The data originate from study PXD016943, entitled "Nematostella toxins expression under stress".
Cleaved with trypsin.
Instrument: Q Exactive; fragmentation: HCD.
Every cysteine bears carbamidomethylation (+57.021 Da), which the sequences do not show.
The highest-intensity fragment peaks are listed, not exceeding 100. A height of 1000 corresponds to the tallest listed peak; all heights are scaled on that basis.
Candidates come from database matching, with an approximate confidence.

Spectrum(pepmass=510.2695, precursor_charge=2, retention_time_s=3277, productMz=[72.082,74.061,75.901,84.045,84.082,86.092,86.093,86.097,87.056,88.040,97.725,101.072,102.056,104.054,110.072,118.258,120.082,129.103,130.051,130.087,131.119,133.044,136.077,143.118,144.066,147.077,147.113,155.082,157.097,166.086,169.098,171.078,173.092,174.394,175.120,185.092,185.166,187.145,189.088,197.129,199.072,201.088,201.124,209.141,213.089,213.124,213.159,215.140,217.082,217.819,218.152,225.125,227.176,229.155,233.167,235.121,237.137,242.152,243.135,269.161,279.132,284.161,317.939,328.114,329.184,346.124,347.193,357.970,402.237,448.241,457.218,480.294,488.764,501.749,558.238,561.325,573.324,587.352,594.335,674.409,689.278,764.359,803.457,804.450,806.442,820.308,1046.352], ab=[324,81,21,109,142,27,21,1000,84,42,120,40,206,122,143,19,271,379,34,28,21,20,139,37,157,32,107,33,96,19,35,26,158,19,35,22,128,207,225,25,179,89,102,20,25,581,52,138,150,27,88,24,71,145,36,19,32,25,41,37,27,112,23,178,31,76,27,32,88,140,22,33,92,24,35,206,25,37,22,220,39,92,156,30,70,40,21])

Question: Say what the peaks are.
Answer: {"imm. L/I": 86.097, "y1-H2O": 129.103, "a2": 189.088, "y6": 674.409, "imm. E": 102.056, "y5": 561.325, "b2-H2O": 199.072, "b3-H2O": 328.114, "y7": 803.457, "b2": 217.082, "imm. K-NH3": 84.082, "y4": 448.241, "imm. E-H2O": 84.045, "y1": 147.113, "y2-NH3": 201.124, "y2": 218.152, "imm. T": 74.061, "b3": 346.124, "a1": 88.040, "y3-H2O": 329.184, "y1-NH3": 130.087, "y3": 347.193}

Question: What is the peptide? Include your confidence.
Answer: DTELLTEAK (confidence 99%)

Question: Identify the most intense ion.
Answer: That's imm. L/I at m/z 86.097, in other words the immonium ion of leucine or isoleucine.

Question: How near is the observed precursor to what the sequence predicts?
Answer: The m/z should be 510.2664 in theory, so the error is +6.1 ppm.

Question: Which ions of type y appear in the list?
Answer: y1, y2, y3, y4, y5, y6 and y7.